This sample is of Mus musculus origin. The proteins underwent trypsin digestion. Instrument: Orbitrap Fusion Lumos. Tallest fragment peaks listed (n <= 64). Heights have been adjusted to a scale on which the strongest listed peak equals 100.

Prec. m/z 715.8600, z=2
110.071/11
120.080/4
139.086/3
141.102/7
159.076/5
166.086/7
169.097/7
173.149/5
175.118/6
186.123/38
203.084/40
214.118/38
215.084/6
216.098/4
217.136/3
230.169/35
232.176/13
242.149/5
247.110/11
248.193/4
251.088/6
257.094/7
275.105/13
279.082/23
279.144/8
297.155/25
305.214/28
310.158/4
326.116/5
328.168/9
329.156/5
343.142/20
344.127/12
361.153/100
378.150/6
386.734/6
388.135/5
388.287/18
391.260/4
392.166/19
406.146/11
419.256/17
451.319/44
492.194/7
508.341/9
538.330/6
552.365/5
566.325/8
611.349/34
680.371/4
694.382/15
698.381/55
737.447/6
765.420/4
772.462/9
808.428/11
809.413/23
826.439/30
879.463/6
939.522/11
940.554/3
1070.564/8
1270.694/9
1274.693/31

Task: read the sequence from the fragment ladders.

A precursor at m/z 715.8600 with charge 2+ means a neutral mass of 1429.705 Da.

Reading the y ions from the C-terminus, with water plus a proton (19.018) as the start:
y1 451.319: +432.301 = K(+304.21)
y2 611.349: +160.030 = C(+57.02)
y3 698.381: +87.032 = S
y4 826.439: +128.058 = Q
y5 939.522: +113.083 = L/I
y6 1070.564: +131.042 = M
Gap between the last y ion and the whole peptide (MH+): 360.15 = a stretch that the mass alone does not identify

From the N-terminus, the b series, with one proton (1.007) as its origin:
b2 214.118: +213.111 = a gap, perhaps G + R, or N + V
b3 361.153: +147.035 = M(+15.99)
b4 492.194: +131.041 = M

What the steps support is {213.111}M[Oxidation]MLQSC[Carbamidomethyl]K[TMTpro]; they leave the rest open. Each L may be isoleucine.

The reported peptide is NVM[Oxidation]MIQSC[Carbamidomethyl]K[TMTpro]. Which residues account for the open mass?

213.111 Da is NV, whose residues add up to 213.111.
Calculated mass 1429.705 Da; observed 1429.705 Da.

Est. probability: 0.99
Assignments: 186.123 [a2] | 214.118 [b2] | 216.098 [internal-QS] | 242.149 [internal-IQ] | 247.110 [internal-VM[Oxidation]] | 251.088 [internal-M[Oxidation]M-CO] | 279.082 [internal-M[Oxidation]M] | 297.155 [b3-CH4SO] | 305.214 [cleaved tag] | 343.142 [b3-H2O] | 344.127 [b3-NH3] | 361.153 [b3] | 378.150 [internal-VM[Oxidation]M] | 392.166 [internal-M[Oxidation]MI] | 451.319 [y1] | 492.194 [b4] | 611.349 [y2] | 680.371 [y3-H2O] | 698.381 [y3] | 808.428 [y4-H2O] | 809.413 [y4-NH3] | 826.439 [y4] | 939.522 [y5] | 1070.564 [y6]